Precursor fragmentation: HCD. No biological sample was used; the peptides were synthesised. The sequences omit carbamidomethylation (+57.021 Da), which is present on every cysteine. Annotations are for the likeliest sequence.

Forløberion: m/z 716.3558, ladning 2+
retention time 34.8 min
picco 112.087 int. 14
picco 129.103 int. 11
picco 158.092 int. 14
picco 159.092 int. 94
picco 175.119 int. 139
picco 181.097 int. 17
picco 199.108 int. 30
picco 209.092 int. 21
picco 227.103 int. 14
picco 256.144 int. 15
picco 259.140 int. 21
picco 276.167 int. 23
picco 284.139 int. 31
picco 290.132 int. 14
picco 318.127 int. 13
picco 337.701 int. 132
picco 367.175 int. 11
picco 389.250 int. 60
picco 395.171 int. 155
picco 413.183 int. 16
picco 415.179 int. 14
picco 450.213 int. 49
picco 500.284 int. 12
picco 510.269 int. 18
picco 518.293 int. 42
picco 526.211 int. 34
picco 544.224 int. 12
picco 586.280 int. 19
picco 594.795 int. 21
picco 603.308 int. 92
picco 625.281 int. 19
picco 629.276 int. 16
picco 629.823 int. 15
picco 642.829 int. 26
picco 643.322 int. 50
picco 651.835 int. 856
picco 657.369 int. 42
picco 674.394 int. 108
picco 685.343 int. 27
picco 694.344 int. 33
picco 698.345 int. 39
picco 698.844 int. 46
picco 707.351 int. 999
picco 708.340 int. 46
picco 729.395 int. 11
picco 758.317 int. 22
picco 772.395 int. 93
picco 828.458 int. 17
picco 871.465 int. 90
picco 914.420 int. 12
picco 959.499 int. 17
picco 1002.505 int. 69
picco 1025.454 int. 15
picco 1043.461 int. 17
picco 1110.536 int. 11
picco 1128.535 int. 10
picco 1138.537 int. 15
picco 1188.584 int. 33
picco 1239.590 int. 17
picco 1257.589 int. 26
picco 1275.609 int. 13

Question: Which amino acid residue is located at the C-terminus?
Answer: Arginine, R.

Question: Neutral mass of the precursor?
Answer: Subtract 1.00728 from the m/z and multiply the result by 2: 1430.697 Da.

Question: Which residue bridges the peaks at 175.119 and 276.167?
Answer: The difference is 101.048, which corresponds to threonine (T), residue mass 101.048.

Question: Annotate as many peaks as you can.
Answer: y1 +R 175.119, y2 +T 276.167, y3 +L 389.250, y4 +E 518.293, y5 +R 674.394, y5++ 337.701, y8++ +MVD 510.269, y9++ +W 603.308, y10++ +P 651.835, b2 +EP 227.103, b3 +W 413.183, b4 +M 544.224, b6 +VD 758.317, b7 +R 914.420, b8 +E 1043.461, b10 +LT 1257.589, y1-NH3 158.092, y2-NH3 259.140, y4-H2O 500.284, y5-NH3 657.369, y6-NH3 772.395, y7-NH3 871.465, y8-NH3 1002.505, y9-NH3 1188.584, y9-NH3++ 594.795, y10-H2O++ 642.829, y10-NH3++ 643.322, b2-H2O 209.092, b3-H2O 395.171, b4-H2O 526.211, b5-H2O 625.281, b8-H2O 1025.454, b9-H2O 1138.537, b10-H2O 1239.590, a2 199.108, precursor-H2O++ 707.351, internal-PW-CO 256.144, internal-PW 284.139, internal-WM-CO 290.132, internal-WM 318.127, internal-PWM 415.179, internal-PWMVD 629.276, imm. R-NH3 112.087, imm. W 159.092

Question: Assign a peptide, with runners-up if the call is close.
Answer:
#1 EPWMVDRELTR - high, 99%